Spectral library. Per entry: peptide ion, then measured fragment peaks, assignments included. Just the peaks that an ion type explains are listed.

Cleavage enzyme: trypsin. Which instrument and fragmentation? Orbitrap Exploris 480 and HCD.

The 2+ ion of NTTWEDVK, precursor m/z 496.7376
878.43[11] "y7"
777.38[65] "y6"
729.28[4] "b6-H2O"
676.33[67] "y5"
532.20[17] "internal-TWED"
490.25[34] "y4"
485.22[5] "b4-H2O"
472.24[10] "y4-H2O"
431.16[20] "internal-WED"
361.21[23] "y3"
338.67[4] "y5++"
300.12[5] "b3-NH3"
299.14[9] "b3-H2O"
246.18[100] "y2"
228.17[9] "y2-H2O"
216.10[38] "b2"
199.07[8] "b2-NH3"
198.09[14] "b2-H2O"
188.10[55] "a2"
159.09[24] "imm. W"
147.11[80] "y1"
130.09[44] "y1-NH3"
129.10[58] "y1-H2O"
ID confidence: confident, 99%

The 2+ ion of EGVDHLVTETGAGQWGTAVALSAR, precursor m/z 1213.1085
1908.90[5] "b19"
1890.88[2] "b19-H2O"
1887.99[24] "y19"
1809.85[3] "b18"
1774.91[69] "y18"
1756.88[4] "y18-H2O"
1675.84[100] "y17"
1658.82[5] "y17-NH3"
1657.84[5] "y17-H2O"
1580.73[5] "b15"
1574.80[34] "y16"
1556.78[3] "y16-H2O"
1445.75[46] "y15"
1427.75[3] "y15-H2O"
1394.66[7] "b14"
1376.65[3] "b14-H2O"
1344.70[40] "y14"
1287.68[14] "y13"
1266.60[3] "b13"
1216.64[27] "y12"
1209.58[9] "b12"
1204.10[54] "p-H2O++"
1191.58[6] "b12-H2O"
1181.58[3] "a12"
1159.62[7] "y11"
1148.60[5] "y23++"
1138.54[5] "b11"
1120.54[5] "b11-H2O"
1081.52[7] "b10"
1070.54[4] "y21++"
1063.50[7] "b10-H2O"
1031.56[18] "y10"
1013.03[14] "y20++"
1004.02[3] "y20-H2O++"
980.47[12] "b9"
962.46[12] "b9-H2O"
952.47[2] "a9"
851.42[12] "b8"
845.48[20] "y9"
833.41[11] "b8-H2O"
788.46[5] "y8"
750.38[54] "b7"
732.37[16] "b7-H2O"
722.39[10] "a7"
687.42[6] "y7"
651.31[72] "b6"
633.30[18] "b6-H2O"
623.31[30] "a6"
616.38[7] "y6"
538.22[37] "b5"
520.21[20] "b5-H2O"
517.31[19] "y5"
510.23[16] "a5"
465.24[5] "internal-VDHL"
446.27[9] "y4"
366.18[7] "internal-DHL"
350.22[2] "internal-HLV"
333.19[13] "y3"
253.09[5] "internal-DH"
251.15[6] "internal-HL"
246.16[5] "y2"
225.10[3] "internal-DH-CO"
223.16[3] "internal-HL-CO"
175.12[14] "y1"
ID confidence: confident, 99%

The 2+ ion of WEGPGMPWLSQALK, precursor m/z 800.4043
1413.73[4] "y13"
1323.58[5] "b12-NH3"
1284.68[22] "y12"
1227.66[10] "y11"
1130.60[9] "y10"
1073.58[8] "y9"
942.54[100] "y8"
845.49[8] "y7"
792.39[15] "p-NH3++ isotope"
791.89[11] "p-NH3++"
683.35[11] "internal-PWLSQA"
659.41[14] "y6"
658.26[6] "b6"
614.33[4] "y11++"
546.33[20] "y5"
471.77[8] "y8++"
459.29[4] "y4"
400.22[4] "internal-LSQA"
397.22[9] "internal-PWL"
373.15[6] "b3"
343.14[5] "internal-GPGM"
331.23[7] "y3"
316.13[12] "b2"
288.13[14] "a2"
287.13[7] "internal-SQA"
260.20[11] "y2"
212.10[21] "internal-GPG"
159.09[50] "imm. W"
147.11[28] "y1"
130.09[16] "y1-NH3"
129.10[34] "y1-H2O"
ID confidence: confident, 99%

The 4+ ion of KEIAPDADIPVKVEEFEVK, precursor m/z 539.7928
1203.66[9] "y10"
1106.61[12] "y9"
1007.54[48] "y8"
953.49[3] "b9"
879.44[50] "y7"
861.44[10] "y7-H2O"
840.41[100] "b8"
822.40[10] "b8-H2O"
780.38[29] "y6"
762.37[9] "y6-H2O"
751.91[5] "y13++"
725.39[11] "b7"
682.38[5] "internal-PVKVEE"
658.88[10] "y11++"
654.34[42] "b6"
651.34[9] "y5"
633.32[4] "y5-H2O"
602.33[92] "y10++"
593.33[3] "y10-H2O++"
553.81[9] "y9++"
553.34[3] "internal-PVKVE"
535.20[5] "internal-EEFE"
522.29[8] "y4"
504.27[29] "y8++"
495.76[4] "y8-NH3++"
442.27[68] "b4"
414.27[5] "a4"
406.16[4] "internal-EEF"
401.89[23] "y10+++"
399.15[35] "internal-PDAD"
388.15[3] "internal-EEF-H2O"
375.22[3] "y3"
371.23[16] "b3"
358.16[3] "internal-VEE"
357.21[7] "y3-H2O"
353.22[6] "b3-H2O"
325.22[11] "internal-PVK"
314.17[3] "internal-EIA"
302.10[3] "internal-DAD"
284.12[9] "internal-APD"
277.12[7] "internal-EF"
258.14[15] "b2"
246.18[30] "y2"
240.14[8] "b2-H2O"
229.12[4] "internal-DI"
228.17[11] "y2-H2O"
213.09[19] "internal-PD"
211.14[2] "internal-IP"
201.12[23] "internal-DI-CO"
197.13[29] "internal-PV"
187.07[6] "internal-DA"
183.15[4] "internal-IP-CO"
169.13[71] "internal-PV-CO"
147.11[30] "y1"
130.09[16] "y1-NH3"
129.10[83] "y1-H2O"
120.08[9] "imm. F"
ID confidence: confident, 99%

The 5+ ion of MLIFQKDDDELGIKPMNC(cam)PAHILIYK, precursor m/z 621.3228
1456.75[6] "y12"
954.58[14] "y8"
877.98[7] "y15++"
792.92[8] "y13++"
786.49[10] "y6"
781.39[4] "y20+++"
728.88[29] "y12++"
720.36[4] "y12-NH3++"
649.43[5] "y5"
623.35[6] "y16+++"
536.34[6] "y4"
486.25[5] "y12+++"
477.80[7] "y8++"
423.26[5] "y3"
393.75[7] "y6++"
310.18[16] "y2"
245.13[33] "b2"
217.14[100] "a2"
147.11[26] "y1"
136.08[29] "imm. Y"
133.04[6] "imm. C(cam)"
130.09[15] "y1-NH3"
129.10[74] "y1-H2O"
120.08[39] "imm. F"
ID confidence: confident, 99%

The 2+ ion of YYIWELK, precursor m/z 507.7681
851.47[7] "y6"
688.40[32] "y5"
592.28[3] "internal-YIWE"
575.32[13] "y4"
440.21[7] "b3"
429.21[10] "internal-IWE"
389.24[6] "y3"
371.23[7] "y3-H2O"
327.14[7] "b2"
299.14[32] "a2"
260.20[11] "y2"
242.19[2] "y2-H2O"
159.09[8] "imm. W"
147.11[8] "y1"
136.08[100] "imm. Y"
130.09[3] "y1-NH3"
129.10[9] "y1-H2O"
ID confidence: confident, 99%